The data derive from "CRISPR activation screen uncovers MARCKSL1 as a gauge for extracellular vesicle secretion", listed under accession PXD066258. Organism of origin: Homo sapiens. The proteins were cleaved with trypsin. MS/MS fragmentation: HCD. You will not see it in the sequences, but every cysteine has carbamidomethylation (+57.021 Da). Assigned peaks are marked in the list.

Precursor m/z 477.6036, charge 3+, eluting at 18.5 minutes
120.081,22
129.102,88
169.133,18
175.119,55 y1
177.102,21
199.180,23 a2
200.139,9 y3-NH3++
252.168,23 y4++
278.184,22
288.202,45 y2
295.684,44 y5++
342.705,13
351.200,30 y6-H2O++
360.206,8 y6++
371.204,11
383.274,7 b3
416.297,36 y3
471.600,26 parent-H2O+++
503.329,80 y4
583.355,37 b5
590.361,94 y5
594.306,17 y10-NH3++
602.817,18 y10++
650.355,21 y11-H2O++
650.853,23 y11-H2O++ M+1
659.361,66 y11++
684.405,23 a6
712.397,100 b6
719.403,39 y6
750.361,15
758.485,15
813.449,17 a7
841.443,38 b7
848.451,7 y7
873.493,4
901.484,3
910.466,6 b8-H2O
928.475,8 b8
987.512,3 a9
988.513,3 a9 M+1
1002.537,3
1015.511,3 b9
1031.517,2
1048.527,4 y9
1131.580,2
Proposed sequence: LLREAEESSKIR (prob. 0.99)
Mods: none
Chemical formula: C60H107N19O21
Mass error: +0.1 ppm
Share of listed intensity explained: 79%
Cleavages seen: 10 of 11
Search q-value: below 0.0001
Source protein: Signal recognition particle receptor subunit alpha (SRPRA, P08240)
Protein positions: 120-131
Precursor neutral mass: 1429.789 Da
Order taken from the database: E4-A5